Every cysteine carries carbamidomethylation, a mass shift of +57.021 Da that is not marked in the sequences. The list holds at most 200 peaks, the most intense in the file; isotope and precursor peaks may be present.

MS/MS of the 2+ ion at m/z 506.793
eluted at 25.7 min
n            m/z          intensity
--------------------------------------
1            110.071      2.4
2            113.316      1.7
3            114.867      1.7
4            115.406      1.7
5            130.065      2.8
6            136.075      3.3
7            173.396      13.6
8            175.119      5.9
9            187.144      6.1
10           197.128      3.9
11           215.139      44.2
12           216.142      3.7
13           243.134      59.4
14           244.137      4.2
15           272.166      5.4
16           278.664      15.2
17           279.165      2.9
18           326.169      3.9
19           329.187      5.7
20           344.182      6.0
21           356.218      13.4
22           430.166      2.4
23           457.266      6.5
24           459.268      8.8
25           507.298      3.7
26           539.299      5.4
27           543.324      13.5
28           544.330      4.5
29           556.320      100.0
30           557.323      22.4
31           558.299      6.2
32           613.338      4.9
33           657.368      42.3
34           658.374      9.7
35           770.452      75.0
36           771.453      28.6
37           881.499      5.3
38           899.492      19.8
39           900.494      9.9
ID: IELTPGAGVR
Estimated probability: 99%
Mods: none
Calculated mass: 1011.5713 Da
Bonds covered: 6 of 9
Protein match: Cna protein B-type domain protein (FEAC_27460, A0A0D8FQT9)
Measured neutral mass: 1011.571 Da
Order taken from the database: G6-V9
Annotated peaks: 175.119 y1, 215.139 a2, 216.142 a2 iso1, 243.134 b2, 244.137 b2 iso1, 278.664 y6 2+, 279.165 y6 2+ iso1, 326.169 ELT-H2O internal, 329.187 y7 2+, 344.182 ELT internal, 356.218 b3, 457.266 b4, 459.268 y5, 539.299 y6-NH3, 556.320 y6, 557.323 y6 iso1, 657.368 y7, 658.374 y7 iso1, 770.452 y8, 771.453 y8 iso1, 899.492 y9, 900.494 y9 iso1

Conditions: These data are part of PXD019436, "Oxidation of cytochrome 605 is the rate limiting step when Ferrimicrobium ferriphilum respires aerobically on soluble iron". The biological source of the sample is Ferrimicrobium acidiphilum DSM 19497. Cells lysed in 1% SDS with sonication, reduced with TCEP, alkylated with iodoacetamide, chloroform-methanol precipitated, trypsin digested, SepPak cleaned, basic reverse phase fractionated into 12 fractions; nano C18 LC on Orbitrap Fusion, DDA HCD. Sample conditions: run type: fraction series; strain: DSM 19497; material: cells; fraction: basic reverse phase fraction 07. Enzymatic digestion was performed using trypsin. Fragment spectra were generated by HCD and measured on Orbitrap Fusion.